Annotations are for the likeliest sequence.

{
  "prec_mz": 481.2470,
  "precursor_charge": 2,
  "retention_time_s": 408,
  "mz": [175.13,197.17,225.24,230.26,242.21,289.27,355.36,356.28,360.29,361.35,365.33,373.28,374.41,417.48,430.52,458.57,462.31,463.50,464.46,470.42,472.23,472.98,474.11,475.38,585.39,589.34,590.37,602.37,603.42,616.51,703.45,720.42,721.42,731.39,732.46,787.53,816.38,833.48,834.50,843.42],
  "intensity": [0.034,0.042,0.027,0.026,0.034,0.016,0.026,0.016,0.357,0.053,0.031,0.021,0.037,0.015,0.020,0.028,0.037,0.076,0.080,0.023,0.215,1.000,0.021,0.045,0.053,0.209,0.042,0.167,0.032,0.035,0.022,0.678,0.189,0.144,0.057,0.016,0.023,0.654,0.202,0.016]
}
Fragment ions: y1 at 175.13 | y2 at 289.27 | y3 at 360.29 | y4 at 475.38 | y5 at 589.34 | y6 at 720.42 | y7 at 833.48 | b2 at 242.21 | b3 at 373.28 | b5 at 602.37 | b7 at 787.53 | y6-NH3 at 703.45 | y7-NH3 at 816.38 | b2-NH3 at 225.24 | b3-H2O at 355.36 | b4-NH3 at 470.42 | b5-NH3 at 585.39 | precursor-H2O^2 at 472.23 | y3+i at 361.35 | y5+i at 590.37 | b5+i at 603.42 | y6+i at 721.42 | y7+i at 834.50
Rank 1: KLMNDANR
Confidence: confident, 99%
Modifications: none
Monoisotopic mass: 960.4811 Da
Error: -1.7 ppm
Matched intensity: 65%
Backbone bonds with an ion: 7 of 7
Order taken from the database: none

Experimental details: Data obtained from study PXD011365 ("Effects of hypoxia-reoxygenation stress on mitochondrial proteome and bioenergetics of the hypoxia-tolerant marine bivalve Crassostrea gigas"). Sample source (organism): Magallana gigas. Recorded for this sample: material: gill mitochondria. The digestion used trypsin. Fragmentation was done with CID. Fragment m/z values are accurate only to about 0.5.